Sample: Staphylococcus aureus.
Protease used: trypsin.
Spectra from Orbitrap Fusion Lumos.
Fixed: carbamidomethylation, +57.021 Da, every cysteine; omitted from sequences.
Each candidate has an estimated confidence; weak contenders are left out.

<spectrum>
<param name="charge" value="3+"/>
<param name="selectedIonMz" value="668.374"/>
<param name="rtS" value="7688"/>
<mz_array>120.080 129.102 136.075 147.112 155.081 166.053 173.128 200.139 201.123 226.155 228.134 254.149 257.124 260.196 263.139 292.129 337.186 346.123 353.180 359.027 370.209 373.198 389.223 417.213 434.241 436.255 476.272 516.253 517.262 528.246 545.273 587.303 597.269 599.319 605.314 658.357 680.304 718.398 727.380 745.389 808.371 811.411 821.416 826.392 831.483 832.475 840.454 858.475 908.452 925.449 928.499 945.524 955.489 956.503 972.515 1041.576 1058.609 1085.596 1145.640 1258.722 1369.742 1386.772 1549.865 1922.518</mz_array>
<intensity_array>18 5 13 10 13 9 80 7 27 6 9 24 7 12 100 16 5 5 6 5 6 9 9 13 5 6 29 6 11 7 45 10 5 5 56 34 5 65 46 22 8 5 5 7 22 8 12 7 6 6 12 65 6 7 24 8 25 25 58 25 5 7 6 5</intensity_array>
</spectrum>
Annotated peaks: 147.112 (y1 +K), 260.196 (y2 +L), 476.272 (y4 +SE), 605.314 (y5 +E), 718.398 (y6 +L), 831.483 (y7 +L), 945.524 (y8 +N), 1145.640 (y10 +SL), 1258.722 (y11 +I), 1386.772 (y12 +Q), 201.123 (b2 +SL), 745.389 (b7), 858.475 (b8 +I), 129.102 (y1-H2O), 587.303 (y5-H2O), 928.499 (y8-NH3), 337.186 (b4-H2O), 436.255 (b5-H2O), 599.319 (b6-H2O), 727.380 (b7-H2O), 840.454 (b8-H2O), 173.128 (a2), 155.081 (PG internal), 200.139 (LN-CO internal), 228.134 (LN internal), 254.149 (PGV internal), 263.139 (VY internal), 292.129 (YQ internal), 346.123 (ESE internal), 417.213 (PGVY internal), 545.273 (PGVYQ internal), 658.357 (PGVYQI internal), 136.075 (immonium Y)
ID: SLPGVYQISLNLLESELK
Estimated confidence: high
Next best: none
Elemental formula: C91H151N21O29 | Monoisotopic mass: 2002.0987 Da | Backbone bonds with an ion: 11 of 17 | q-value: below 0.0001